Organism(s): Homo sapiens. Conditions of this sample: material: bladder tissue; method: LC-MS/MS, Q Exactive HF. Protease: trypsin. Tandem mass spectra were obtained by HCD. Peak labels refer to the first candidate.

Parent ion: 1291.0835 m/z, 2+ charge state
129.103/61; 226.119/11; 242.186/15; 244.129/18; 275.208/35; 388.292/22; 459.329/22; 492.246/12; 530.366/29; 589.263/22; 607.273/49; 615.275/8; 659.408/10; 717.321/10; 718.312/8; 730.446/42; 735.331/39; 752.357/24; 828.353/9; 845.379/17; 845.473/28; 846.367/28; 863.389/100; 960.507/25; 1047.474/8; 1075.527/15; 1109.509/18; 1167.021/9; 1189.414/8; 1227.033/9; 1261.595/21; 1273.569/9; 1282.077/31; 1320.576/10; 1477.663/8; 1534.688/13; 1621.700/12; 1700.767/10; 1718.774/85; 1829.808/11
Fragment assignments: {"129.10": "y1-H2O", "226.12": "internal QP", "242.19": "internal LK", "244.13": "internal DK", "275.21": "y2", "388.29": "y3", "459.33": "y4", "492.25": "b4", "530.37": "y5", "589.26": "b5-H2O", "607.27": "b5", "659.41": "y6", "717.32": "b6-H2O", "730.45": "y7", "735.33": "b6", "845.38": "b7-H2O", "845.47": "y8", "846.37": "b7-NH3", "863.39": "b7", "960.51": "y9", "1047.47": "b9", "1075.53": "y10", "1109.51": "y21 2+", "1167.02": "y22 2+", "1261.60": "y12", "1282.08": "parent-H2O 2+", "1320.58": "b12", "1477.66": "y14", "1534.69": "y15", "1700.77": "y17-H2O", "1718.77": "y17", "1829.81": "y18-NH3"}
Ranking:
- FTDKDQQPSGSEGEDDDAEAALKK - 0.99
Mods: none
Chemical formula: C106H165N29O46
Calculated mass: 2580.1463 Da
Precursor error: +2.4 ppm
Bonds covered: 18 of 23
Source protein: THUMP domain-containing protein 1 (THUMPD1, Q9NXG2)
Neutral mass: 2580.152 Da